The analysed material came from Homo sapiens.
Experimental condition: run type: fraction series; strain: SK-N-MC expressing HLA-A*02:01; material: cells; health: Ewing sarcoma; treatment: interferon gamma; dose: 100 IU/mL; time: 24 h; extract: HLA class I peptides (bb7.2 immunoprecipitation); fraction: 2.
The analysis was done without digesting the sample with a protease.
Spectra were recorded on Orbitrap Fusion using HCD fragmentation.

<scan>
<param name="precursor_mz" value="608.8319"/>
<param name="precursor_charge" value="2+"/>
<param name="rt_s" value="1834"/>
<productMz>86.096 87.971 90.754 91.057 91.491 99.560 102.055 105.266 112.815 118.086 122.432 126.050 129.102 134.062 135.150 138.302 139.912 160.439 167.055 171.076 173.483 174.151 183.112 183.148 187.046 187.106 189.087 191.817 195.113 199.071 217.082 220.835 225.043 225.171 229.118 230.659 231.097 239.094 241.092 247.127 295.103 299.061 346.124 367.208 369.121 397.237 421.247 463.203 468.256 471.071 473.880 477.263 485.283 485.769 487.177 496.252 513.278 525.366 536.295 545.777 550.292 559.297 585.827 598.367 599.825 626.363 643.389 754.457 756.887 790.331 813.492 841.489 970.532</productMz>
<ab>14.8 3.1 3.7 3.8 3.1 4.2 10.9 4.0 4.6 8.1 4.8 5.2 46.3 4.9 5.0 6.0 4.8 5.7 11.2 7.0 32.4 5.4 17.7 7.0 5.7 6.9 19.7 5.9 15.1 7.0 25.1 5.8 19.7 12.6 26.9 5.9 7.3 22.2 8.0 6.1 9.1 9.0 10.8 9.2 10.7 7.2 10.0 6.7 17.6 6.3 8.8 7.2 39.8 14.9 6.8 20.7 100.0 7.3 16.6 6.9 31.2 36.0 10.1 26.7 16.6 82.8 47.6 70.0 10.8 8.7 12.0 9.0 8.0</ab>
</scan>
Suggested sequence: RINEIKSEEV (0.99)
PTMs: none
Formula: C51H89N15O19
Theoretical neutral mass: 1215.6459 Da
Precursor error: +2.7 ppm
Explained intensity: 48%
Bond coverage: 6 of 9
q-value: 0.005
Protein: ATP-dependent RNA helicase A (DHX9, Q08211)
Protein positions: 71-80
Species: Homo sapiens
Peak assignments: y1 = 118.09, y2 = 247.13, y4 = 463.20, b4 = 513.28, b5 = 626.36, b6 = 754.46, b7 = 841.49, b7^2+ = 421.25, b8 = 970.53, b8^2+ = 485.77, b9^2+ = 550.29, y2-18 = 229.12, b3-17 = 367.21, b4-17 = 496.25, a4 = 485.28, a5 = 598.37, a7 = 813.49, parent-18^2+ = 599.83, internal-SEE = 346.12, imm L/I = 86.10, imm E = 102.06